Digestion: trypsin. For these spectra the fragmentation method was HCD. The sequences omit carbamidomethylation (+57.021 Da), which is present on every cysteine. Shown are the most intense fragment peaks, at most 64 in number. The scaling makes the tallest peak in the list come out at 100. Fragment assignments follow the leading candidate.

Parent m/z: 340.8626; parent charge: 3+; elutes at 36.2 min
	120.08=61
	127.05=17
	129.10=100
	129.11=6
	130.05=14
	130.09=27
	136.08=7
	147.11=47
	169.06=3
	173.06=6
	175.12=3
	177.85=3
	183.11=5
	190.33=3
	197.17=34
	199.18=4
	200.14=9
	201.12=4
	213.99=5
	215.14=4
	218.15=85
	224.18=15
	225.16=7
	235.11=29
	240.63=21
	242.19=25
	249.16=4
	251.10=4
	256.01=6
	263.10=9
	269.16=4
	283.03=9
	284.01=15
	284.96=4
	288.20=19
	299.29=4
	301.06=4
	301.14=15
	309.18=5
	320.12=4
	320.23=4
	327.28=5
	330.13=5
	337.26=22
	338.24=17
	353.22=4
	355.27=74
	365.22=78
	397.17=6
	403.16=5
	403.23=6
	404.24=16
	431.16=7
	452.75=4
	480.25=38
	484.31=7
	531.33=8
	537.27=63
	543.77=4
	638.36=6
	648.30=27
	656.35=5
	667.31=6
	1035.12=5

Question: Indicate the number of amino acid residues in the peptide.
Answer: Residue count: 9.

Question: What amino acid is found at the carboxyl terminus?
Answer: Lysine (K).

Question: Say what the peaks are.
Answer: 147.11: y1 +K, 218.15: y2 +A, 365.22: y3 +F, 183.11: y3++, 480.25: y4 +N[Deamidated], 240.63: y4++, 537.27: y5 +G, 242.19: b2 +KL, 355.27: b3 +L, 484.31: b4 +E, 129.10: y1-H2O, 130.09: y1-NH3, 200.14: y2-H2O, 201.12: y2-NH3, 648.30: y6-H2O, 224.18: b2-H2O, 225.16: b2-NH3, 337.26: b3-H2O, 338.24: b3-NH3, 327.28: a3, 173.06: int(GN[Deamidated]), 235.11: int(N[Deamidated]F-CO), 263.10: int(N[Deamidated]F), 320.12: int(GN[Deamidated]F), 120.08: immonium F

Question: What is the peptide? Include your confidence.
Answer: KLLEGN[Deamidated]FAK
Conf.: 99%

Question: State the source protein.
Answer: mRNA-capping enzyme (RNGTT, O60942), residues 423 to 431.

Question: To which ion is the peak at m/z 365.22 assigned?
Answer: The ion at m/z 365.22 is y3, corresponding to the last 3 residues (FAK), charge 1+.

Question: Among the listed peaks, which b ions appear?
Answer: b2, b3 and b4.